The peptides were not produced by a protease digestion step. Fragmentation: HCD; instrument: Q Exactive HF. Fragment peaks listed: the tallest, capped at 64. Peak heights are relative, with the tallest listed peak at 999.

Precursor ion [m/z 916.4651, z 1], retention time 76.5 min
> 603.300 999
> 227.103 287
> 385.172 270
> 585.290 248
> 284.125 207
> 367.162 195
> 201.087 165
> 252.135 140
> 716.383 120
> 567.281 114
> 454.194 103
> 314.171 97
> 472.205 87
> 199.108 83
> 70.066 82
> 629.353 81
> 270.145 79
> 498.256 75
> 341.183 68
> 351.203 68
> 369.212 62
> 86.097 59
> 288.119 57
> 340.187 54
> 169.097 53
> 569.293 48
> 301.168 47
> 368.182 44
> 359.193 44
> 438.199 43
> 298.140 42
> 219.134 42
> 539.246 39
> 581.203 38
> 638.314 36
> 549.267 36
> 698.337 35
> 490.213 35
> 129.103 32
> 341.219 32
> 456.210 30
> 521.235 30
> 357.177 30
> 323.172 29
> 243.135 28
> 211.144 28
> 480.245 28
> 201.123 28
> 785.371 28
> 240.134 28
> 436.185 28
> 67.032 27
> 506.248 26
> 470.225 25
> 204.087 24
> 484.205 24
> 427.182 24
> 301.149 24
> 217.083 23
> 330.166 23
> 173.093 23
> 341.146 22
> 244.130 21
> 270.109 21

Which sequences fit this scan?
AELPEGTSL (almost certain, 98%)

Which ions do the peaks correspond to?
603.300,y6+
385.172,PEGT internal
585.290,y6-H2O+
284.125,PEG internal
201.087,b2+
716.383,y7+
314.171,b3+
472.205,PEGTS internal
70.066,imm P
86.097,imm L/I
288.119,EGT internal
340.187,ELP internal
359.193,y4-H2O+
219.134,y2+
698.337,b7+
201.123,y2-H2O+
785.371,b8+
506.248,y5+
173.093,a2+
270.109,EGT-H2O internal

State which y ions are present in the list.
y2, y5, y6 and y7.

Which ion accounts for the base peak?
You are looking at y6+ at m/z 603.300, which corresponds to the last 6 residues (PEGTSL), charge 1+.

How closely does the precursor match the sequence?
theoretical_mz=916.4622; error=+3.2 ppm.

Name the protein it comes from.
Transcriptional activator protein Pur-alpha (PURA, Q00577), residues 216 to 224.